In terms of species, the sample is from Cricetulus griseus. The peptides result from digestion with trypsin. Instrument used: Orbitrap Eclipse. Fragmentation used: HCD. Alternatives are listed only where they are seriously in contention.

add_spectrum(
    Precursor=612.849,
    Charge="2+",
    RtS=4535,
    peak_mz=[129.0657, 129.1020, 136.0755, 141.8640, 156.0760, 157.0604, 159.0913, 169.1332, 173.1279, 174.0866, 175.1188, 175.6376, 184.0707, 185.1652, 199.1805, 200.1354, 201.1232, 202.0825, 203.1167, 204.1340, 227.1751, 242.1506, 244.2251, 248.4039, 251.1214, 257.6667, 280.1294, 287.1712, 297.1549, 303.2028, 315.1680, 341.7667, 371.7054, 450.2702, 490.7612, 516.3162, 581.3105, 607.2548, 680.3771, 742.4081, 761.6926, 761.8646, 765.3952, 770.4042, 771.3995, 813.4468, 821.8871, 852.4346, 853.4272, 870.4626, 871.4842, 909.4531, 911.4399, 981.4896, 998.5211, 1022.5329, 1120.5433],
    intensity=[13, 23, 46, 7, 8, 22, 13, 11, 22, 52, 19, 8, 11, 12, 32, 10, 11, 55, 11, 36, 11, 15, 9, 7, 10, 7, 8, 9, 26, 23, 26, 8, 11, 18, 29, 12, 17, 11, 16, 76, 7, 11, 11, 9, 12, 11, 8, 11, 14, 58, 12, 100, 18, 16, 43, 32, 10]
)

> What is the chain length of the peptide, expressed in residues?
It has 11 residues.

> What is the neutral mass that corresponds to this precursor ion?
The m/z less the proton mass (1.00728), all multiplied by 2, is 1223.683 Da.

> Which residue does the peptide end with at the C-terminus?
Arginine, R.

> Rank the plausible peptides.
ILQGAPEILDR - 99%

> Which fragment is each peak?
m/z 175.12: y1+
m/z 199.18: a2+
m/z 227.18: b2+
m/z 371.71: y6++
m/z 490.76: y9-H2O++
m/z 516.32: y4+
m/z 742.41: y6+
m/z 813.45: y7+
m/z 853.43: y8-NH3+
m/z 870.46: y8+
m/z 981.49: y9-NH3+
m/z 998.52: y9+
Probable co-eluting peptide: NSLGGDVMFVGK, 2+, precursor 612.31. Ions: b2+ 202.08, y2+ 204.13, y3+ 303.20, b3+ 315.17, y4+ 450.27, y5+ 581.31, y6+ 680.38, y9+ 909.45, y10+ 1022.53